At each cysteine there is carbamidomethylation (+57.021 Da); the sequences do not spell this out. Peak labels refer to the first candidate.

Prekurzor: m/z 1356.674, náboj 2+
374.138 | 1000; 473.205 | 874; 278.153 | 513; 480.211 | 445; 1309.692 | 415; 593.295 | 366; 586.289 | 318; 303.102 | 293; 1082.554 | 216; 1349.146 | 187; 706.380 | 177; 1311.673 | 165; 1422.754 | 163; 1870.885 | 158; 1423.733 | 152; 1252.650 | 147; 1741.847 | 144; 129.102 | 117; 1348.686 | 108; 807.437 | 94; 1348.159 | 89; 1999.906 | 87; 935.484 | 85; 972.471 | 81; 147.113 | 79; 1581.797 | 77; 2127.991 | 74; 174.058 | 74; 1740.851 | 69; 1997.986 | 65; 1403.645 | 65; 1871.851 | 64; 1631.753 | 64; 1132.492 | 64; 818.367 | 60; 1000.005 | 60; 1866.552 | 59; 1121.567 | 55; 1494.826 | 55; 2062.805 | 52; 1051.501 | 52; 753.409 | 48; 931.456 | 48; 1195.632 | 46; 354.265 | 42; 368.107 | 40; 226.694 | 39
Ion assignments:
m/z 129.102: y1-H2O
m/z 147.113: y1
m/z 174.058: b1
m/z 278.153: y2
m/z 303.102: b2
m/z 374.138: b3
m/z 473.205: b4
m/z 480.211: y4
m/z 586.289: b5
m/z 593.295: y5
m/z 706.380: y6
m/z 807.437: y7
m/z 935.484: y8
m/z 972.471: b8
m/z 1051.501: b19-H2O++
m/z 1082.554: y9
m/z 1132.492: b9
m/z 1195.632: y10
m/z 1252.650: y11
m/z 1309.692: y12
m/z 1348.159: precursor-NH3++
m/z 1403.645: b12
m/z 1422.754: y13
m/z 1740.851: y16
m/z 1741.847: y16 M+1
m/z 1997.986: y18
Match: [Acetyl]-MEAVIEKECSALGGLFQTIISDMK (high, 99%)
Chemical formula: C117H194N28O39S3 | Bonds covered: 20 of 23 | From protein: Protein MTSS 1 (MTSS1, O43312) | Protein's organism: Homo sapiens | Observed mass: 2711.333 Da | Stretches of unproven order: K7-E8, S10-A11, S21-D22

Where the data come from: Sampled organism(s): Homo sapiens. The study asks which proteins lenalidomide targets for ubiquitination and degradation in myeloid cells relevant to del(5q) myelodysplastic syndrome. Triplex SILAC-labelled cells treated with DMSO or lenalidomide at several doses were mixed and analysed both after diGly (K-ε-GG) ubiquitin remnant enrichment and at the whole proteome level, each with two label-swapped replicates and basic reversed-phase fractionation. Sample details: extract: whole proteome; method: triplex SILAC (light/medium/heavy), basic reversed-phase fractionation, Q Exactive; silac mix: light DMSO, medium lenalidomide 1 uM, heavy lenalidomide 10 uM; fraction: 03. Digestion was done with trypsin. Fragmentation: HCD.